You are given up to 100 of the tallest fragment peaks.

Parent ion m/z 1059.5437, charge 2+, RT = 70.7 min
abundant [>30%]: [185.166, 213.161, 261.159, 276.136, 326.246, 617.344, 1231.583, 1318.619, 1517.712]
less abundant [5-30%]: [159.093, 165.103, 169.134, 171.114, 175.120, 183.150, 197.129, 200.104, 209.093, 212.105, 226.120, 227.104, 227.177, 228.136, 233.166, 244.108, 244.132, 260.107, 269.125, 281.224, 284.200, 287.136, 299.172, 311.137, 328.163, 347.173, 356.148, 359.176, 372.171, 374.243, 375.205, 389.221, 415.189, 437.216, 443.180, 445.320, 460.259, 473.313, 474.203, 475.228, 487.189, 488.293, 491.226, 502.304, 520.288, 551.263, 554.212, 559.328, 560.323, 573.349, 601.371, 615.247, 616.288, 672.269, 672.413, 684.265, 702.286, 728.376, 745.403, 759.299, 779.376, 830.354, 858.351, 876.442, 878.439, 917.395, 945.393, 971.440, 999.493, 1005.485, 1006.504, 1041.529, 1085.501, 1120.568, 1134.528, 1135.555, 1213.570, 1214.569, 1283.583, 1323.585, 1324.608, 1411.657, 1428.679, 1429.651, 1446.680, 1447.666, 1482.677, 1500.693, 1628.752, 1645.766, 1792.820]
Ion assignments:
159.093	imm(W)
185.166	a2
200.104	internal-QA
209.093	internal-PE-18
213.161	b2
227.104	internal-PE
227.177	internal-LL
228.136	internal-IN
244.108	internal-GW
244.132	y2-17
260.107	internal-MQ
261.159	y2
269.125	internal-AQS-18
276.136	internal-FQ
287.136	internal-AQS
326.246	b3
328.163	internal-QAQ
347.173	internal-FQA
356.148	internal-PEE
372.171	internal-QGW
374.243	y3
389.221	internal-LFQ
443.180	internal-SPEE
445.320	a4
460.259	internal-LFQA
473.313	b4
487.189	internal-PEEM
502.304	internal-LLFQ
560.323	y4
601.371	b5
615.247	internal-PEEMQ
616.288	y10^2
617.344	y5
672.269	internal-PEEMQG
672.413	b6
728.376	y6-17
745.403	y6
876.442	y7
1005.485	y8
1134.528	y9
1213.570	y10-18
1214.569	y10-17
1231.583	y10
1318.619	y11
1428.679	y12-18
1429.651	y12-17
1446.680	y12
1500.693	y13-17
1517.712	y13
1628.752	y14-17
1645.766	y14
1792.820	y15
Candidate: VLLFQAQSPEEMQGWINK
ID confidence: 99%
Runners-up: none
Calculated mass: 2117.0616 Da
Share of listed intensity explained: 73%
Protein match: PH and SEC7 domain-containing protein 3 isoform X1 (PSD3, A0A6J2DAK4)
Observed mass: 2117.073 Da
Order not shown by the fragments: V1-L2, N17-K18

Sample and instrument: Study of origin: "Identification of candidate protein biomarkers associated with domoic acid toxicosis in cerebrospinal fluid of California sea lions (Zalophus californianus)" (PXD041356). The sample was obtained from Zalophus californianus. The sample: material: cerebrospinal fluid; setting: stranded animals in rehabilitation, collected post-mortem. Enzyme used for proteolysis: trypsin. Note that the instrument was Orbitrap Fusion Lumos.